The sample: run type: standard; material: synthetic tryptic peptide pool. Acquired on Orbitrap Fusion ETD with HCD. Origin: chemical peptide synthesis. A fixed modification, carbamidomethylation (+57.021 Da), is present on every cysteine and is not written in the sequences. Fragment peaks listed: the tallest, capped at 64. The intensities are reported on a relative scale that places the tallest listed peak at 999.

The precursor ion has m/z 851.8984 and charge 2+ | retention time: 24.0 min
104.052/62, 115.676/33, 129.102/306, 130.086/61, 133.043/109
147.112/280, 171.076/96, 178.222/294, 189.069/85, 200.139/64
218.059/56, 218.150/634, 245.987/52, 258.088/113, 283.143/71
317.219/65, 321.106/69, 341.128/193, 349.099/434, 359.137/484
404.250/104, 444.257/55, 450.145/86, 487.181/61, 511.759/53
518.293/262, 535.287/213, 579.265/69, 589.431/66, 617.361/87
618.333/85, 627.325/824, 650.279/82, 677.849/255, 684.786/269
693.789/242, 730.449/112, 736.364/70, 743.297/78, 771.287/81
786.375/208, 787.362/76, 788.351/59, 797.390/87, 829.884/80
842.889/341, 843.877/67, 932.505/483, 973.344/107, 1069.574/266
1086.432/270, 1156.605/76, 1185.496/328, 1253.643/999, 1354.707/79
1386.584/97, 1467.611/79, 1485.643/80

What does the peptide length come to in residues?
Its length is 16 residues.

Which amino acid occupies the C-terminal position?
It is lysine (K).

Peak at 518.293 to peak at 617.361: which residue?
A residue mass of 99.068, that of valine (V), matches the observed gap of 99.068.

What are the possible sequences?
MGCTPSHSDLVNSVAK
P(correct): 0.99

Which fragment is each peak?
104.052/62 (imm M), 115.676/33 (?), 129.102/306 (y1-H2O), 130.086/61 (y1-NH3), 133.043/109 (imm C(cam))
147.112/280 (y1), 171.076/96 (?), 178.222/294 (?), 189.069/85 (b2), 200.139/64 (y2-H2O)
218.059/56 (internal GC), 218.150/634 (y2), 245.987/52 (?), 258.088/113 (?), 283.143/71 (?)
317.219/65 (y3), 321.106/69 (a3), 341.128/193 (internal CTP-H2O), 349.099/434 (b3), 359.137/484 (internal CTP)
404.250/104 (y4), 444.257/55 (?), 450.145/86 (b4), 487.181/61 (b9++), 511.759/53 (?)
518.293/262 (y5), 535.287/213 (y10++), 579.265/69 (?), 589.431/66 (?), 617.361/87 (y6)
618.333/85 (y12-H2O++), 627.325/824 (y12++), 650.279/82 (b12++), 677.849/255 (y13++), 684.786/269 (b13-H2O++)
693.789/242 (b13++), 730.449/112 (y7), 736.364/70 (?), 743.297/78 (a7), 771.287/81 (b7)
786.375/208 (y15++), 787.362/76 (?), 788.351/59 (?), 797.390/87 (?), 829.884/80 (?)
842.889/341 (precursor-H2O++), 843.877/67 (?), 932.505/483 (y9), 973.344/107 (b9), 1069.574/266 (y10)
1086.432/270 (b10), 1156.605/76 (y11), 1185.496/328 (b11), 1253.643/999 (y12), 1354.707/79 (y13)
1386.584/97 (b13), 1467.611/79 (b14-H2O), 1485.643/80 (b14)

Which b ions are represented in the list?
b2, b3, b4, b7, b9, b10, b11, b12, b13 and b14.

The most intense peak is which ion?
Peak at m/z 1253.643, assigned y12: the last 12 residues (PSHSDLVNSVAK), charge 1+.

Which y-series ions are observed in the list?
y1, y2, y3, y4, y5, y6, y7, y9, y10, y11, y12, y13 and y15.